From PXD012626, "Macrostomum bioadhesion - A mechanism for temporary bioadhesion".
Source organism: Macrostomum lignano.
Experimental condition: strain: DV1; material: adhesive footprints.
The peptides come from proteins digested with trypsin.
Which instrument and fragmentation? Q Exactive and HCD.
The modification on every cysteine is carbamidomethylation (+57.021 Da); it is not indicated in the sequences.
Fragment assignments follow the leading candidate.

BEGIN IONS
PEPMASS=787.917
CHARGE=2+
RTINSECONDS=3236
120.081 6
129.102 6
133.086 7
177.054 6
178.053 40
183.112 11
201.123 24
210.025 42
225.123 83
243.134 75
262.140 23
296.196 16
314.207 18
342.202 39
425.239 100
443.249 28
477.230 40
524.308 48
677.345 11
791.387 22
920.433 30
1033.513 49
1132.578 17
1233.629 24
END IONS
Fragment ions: y2 (262.140), y4 (477.230), y6 (677.345), y7 (791.387), y8 (920.433), y9 (1033.513), y10 (1132.578), y11 (1233.629), b2 (243.134), b3 (342.202), b4 (443.249), y1-H2O (129.102), b2-H2O (225.123), b4-H2O (425.239), b5-H2O (524.308), a3 (314.207), VT-H2O internal (183.112), VT internal (201.123)
Leading candidate: (ac)-SIVTVLENSLSQDK
Confidence: confident, 99%
Monoisotopic mass: 1573.8199 Da | Bond coverage: 9 of 13 | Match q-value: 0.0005 | Neutral mass: 1573.819 Da | Order not shown by the fragments: S1-I2, S9-L10, S11-Q12, D13-K14